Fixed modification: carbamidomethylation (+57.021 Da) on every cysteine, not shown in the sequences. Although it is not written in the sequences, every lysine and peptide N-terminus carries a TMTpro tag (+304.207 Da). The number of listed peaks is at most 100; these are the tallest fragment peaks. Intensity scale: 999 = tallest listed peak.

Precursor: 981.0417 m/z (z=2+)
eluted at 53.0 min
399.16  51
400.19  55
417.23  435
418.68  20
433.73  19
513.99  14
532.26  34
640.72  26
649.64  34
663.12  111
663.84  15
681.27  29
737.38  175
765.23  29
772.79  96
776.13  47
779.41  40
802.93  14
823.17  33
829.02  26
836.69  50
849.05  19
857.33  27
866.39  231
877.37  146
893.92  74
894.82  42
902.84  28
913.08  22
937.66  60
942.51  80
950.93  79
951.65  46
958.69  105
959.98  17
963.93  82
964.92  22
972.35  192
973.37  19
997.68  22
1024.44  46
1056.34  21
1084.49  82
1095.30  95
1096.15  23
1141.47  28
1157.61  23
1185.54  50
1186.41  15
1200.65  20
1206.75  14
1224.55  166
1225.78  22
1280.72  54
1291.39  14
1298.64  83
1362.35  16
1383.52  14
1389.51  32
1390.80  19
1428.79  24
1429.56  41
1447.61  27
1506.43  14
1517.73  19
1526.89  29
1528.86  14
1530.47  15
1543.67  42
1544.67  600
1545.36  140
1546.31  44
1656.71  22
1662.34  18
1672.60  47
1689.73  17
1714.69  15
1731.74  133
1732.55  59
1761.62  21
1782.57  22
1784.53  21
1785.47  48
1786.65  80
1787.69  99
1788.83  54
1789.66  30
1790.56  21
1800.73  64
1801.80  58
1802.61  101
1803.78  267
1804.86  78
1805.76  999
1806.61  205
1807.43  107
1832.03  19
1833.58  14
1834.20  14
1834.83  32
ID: KEAFTIMDQNR
Probability correct: 70%
Next best: KEAFTLMDQNR [30%]
Measured neutral mass: 1960.069 Da
Peaks accounted for for the first candidate: [(399.16, "y3-H2O"), (400.19, "y3-NH3"), (417.23, "y3"), (532.26, "y4"), (663.12, "y5"), (737.38, "b1"), (772.79, "b8^2"), (776.13, "y6"), (866.39, "b2"), (877.37, "y7"), (1024.44, "y8"), (1084.49, "b4"), (1095.30, "y9"), (1096.15, "y9 M+1"), (1157.61, "a5"), (1185.54, "b5"), (1186.41, "b5 M+1"), (1224.55, "y10"), (1280.72, "b6-H2O"), (1298.64, "b6"), (1429.56, "b7"), (1544.67, "b8"), (1672.60, "b9"), (1786.65, "b10"), (1787.69, "b10 M+1")]

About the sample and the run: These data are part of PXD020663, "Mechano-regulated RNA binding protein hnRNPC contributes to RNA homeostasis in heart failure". Organism(s): Homo sapiens. Digest: trypsin. Instrument = Orbitrap Fusion Lumos; fragmentation = CID. Expect fragment mass errors of up to 0.5 m/z.